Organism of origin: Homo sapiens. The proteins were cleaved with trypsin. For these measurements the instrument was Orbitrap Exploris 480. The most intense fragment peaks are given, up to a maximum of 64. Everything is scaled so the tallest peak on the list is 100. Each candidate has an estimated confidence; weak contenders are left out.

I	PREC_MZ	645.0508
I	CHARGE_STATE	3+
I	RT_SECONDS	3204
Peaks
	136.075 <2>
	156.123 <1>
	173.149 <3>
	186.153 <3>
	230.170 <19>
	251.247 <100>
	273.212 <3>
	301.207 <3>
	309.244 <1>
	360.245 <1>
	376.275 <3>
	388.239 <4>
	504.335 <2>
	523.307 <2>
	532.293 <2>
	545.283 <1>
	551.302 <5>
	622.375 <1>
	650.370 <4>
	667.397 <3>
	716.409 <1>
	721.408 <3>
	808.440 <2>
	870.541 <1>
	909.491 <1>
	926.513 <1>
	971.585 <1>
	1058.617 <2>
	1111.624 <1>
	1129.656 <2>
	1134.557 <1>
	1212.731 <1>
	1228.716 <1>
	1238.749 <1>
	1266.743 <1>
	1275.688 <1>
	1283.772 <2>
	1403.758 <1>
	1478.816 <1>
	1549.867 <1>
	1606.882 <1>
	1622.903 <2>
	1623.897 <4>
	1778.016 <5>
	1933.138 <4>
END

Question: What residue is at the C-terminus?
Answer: Lysine (K).

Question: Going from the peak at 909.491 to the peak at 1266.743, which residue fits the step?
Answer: Taking the difference yields 357.252, in agreement with lysine (K) with a TMT 6/10/11-plex tag, residue mass 357.258.

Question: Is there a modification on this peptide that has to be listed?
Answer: Yes, this peptide has a TMT 6/10/11-plex tag on the N-terminus, a TMT 6/10/11-plex tag on K8 and a TMT 6/10/11-plex tag on K11.

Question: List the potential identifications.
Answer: [TMT6plex]-ASYVASTK[TMT6plex]YQK[TMT6plex]
Est. probability: 99%
Lower-ranked matches: none

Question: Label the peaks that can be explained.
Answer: 136.08 immonium Y; 230.17 whole tag; 273.21 a1; 301.21 b1; 360.25 a2; 376.28 y1; 388.24 b2; 504.34 y2; 523.31 a3; 551.30 b3; 622.38 a4; 650.37 b4; 667.40 y3; 721.41 b5; 808.44 b6; 909.49 b7; 1212.73 y6; 1238.75 a8; 1266.74 b8; 1283.77 y7; 1933.14 precursor

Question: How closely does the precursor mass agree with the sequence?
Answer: Error in ppm: +0.9 (calculated m/z 645.0502).

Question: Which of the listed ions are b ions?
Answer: b1, b2, b3, b4, b5, b6, b7 and b8.

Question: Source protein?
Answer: Catenin alpha-1 (CTNNA1, P35221), residues 835 to 845; the same sequence is also encoded elsewhere (other genes: 1).